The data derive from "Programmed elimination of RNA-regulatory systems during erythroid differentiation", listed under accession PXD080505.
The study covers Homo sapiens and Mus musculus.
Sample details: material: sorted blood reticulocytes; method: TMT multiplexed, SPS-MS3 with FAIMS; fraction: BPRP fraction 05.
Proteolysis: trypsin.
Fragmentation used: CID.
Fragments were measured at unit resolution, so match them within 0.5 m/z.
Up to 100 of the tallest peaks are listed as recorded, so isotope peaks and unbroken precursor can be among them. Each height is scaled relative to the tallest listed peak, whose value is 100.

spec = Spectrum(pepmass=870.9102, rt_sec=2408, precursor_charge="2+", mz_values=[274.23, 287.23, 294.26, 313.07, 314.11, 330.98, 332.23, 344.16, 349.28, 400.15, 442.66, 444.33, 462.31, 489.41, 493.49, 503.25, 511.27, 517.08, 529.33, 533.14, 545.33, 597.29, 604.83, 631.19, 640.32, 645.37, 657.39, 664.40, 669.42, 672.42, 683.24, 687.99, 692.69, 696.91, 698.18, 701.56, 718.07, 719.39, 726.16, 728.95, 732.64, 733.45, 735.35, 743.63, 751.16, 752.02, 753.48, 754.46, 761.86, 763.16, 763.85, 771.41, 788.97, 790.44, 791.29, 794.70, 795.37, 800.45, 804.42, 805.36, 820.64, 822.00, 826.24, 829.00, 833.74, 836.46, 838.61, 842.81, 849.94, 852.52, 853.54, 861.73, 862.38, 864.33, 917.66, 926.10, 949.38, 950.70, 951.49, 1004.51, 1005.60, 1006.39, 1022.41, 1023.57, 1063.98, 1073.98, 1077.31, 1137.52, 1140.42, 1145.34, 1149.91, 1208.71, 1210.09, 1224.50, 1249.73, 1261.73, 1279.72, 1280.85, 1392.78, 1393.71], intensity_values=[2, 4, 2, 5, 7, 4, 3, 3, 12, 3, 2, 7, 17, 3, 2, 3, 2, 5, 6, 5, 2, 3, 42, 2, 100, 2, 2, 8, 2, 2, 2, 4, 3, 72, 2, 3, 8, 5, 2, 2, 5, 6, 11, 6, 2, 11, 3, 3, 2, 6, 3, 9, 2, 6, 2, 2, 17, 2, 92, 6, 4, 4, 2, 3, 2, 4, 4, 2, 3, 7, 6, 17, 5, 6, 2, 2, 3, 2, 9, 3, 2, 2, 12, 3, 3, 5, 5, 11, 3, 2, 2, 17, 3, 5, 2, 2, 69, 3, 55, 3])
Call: [TMT6plex]-GTEFAESADAALQSD (confident, 99%)
Modified residues: a TMT 6/10/11-plex tag on the N-terminus
Monoisotopic mass: 1739.8053 Da
Mass error: +0.3 ppm
Protein: Glycophorin-C (Gypc, Q78HU7)
Location: 65-79
Measured neutral mass: 1739.806 Da
Peptide ends: one end was not made by the enzyme
Peak assignments: b11 (1279.72); b12 (1392.78); y4 (462.31); b10 (1208.71); prec-H2O²⁺ (861.73); b8 (1022.41); y3 (349.28); b9 (1137.52); b5 (735.35); b7 (951.49); b4 (664.40); y4-H2O (444.33); y8 (790.44); y7 (719.39); a6 (836.46); b1 (287.23); b12+i (1393.71); b8-H2O (1004.51); b8+i (1023.57); b11+i (1280.85); a3 (489.41); b11-H2O (1261.73); b8-H2O+i (1005.60); y8+i (791.29)